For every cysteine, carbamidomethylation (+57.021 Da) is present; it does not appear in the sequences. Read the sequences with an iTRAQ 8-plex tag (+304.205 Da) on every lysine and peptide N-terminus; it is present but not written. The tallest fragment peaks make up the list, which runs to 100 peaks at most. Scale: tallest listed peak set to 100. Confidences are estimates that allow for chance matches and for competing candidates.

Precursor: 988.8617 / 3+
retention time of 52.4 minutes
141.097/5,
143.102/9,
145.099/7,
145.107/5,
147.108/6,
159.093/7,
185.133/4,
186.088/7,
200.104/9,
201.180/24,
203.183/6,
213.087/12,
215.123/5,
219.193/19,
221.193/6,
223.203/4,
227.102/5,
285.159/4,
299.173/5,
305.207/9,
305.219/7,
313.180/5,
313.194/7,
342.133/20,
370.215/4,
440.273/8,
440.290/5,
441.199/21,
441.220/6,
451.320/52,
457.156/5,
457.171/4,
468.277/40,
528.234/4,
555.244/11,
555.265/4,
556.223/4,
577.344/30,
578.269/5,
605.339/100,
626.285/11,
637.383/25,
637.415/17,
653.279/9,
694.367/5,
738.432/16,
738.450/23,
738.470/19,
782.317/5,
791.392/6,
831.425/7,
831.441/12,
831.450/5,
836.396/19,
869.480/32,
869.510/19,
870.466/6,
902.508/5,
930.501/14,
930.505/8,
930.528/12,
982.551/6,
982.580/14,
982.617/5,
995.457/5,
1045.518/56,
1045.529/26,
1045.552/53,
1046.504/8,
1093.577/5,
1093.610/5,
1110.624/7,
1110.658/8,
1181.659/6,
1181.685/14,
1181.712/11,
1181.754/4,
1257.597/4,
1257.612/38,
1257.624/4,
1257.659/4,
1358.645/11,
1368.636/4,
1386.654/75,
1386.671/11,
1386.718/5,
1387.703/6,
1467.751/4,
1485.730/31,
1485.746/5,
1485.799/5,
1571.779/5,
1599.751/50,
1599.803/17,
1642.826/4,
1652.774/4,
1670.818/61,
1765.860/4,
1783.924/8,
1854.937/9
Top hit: YHPEVDPDEVNALAQLMTWK (confident)
Chemical formula: C120[13C]14H206N32[15N]2O39S | Monoisotopic mass: 2963.5313 Da | Mass error: +10.8 ppm | Explained intensity: 57% | Cleavages seen: 16 of 19 | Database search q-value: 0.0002 | Observed mass: 2963.563 Da | Residues whose order the peaks leave open: P3-E4, P7-D8, T18-W19
Peaks accounted for:
y1: 451.320
y3: 738.450
y4: 869.480
y5: 982.580
y6: 1110.624
y7: 1181.659
b1: 468.277
b2: 605.339
b4: 831.425
b5: 930.501
b6: 1045.529
b8: 1257.612
b9: 1386.654
b10: 1485.730
b11: 1599.751
b12: 1670.818
b14: 1854.937
y6-NH3: 1093.610
b9-H2O: 1368.636
b11-H2O²⁺: 791.392
b12-H2O: 1652.774
b13-H2O: 1765.860
a1: 440.273
a2: 577.344
a5: 902.508
a11: 1571.779
int(NA): 186.088
int(AQ): 200.104
int(DP): 213.087
int(PE): 227.102
int(VNA): 285.159
int(NAL): 299.173
int(PDE): 342.133
int(PEVD): 441.199
int(DPDE): 457.156
int(PDEVN): 555.244
int(PDEVNA): 626.285
int(PEVDPD): 653.279
W immonium: 159.093

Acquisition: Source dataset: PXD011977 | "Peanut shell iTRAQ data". The biological source of the sample is Arachis hypogaea. Enzymatic digestion was performed using trypsin. For these measurements the instrument was TripleTOF 5600.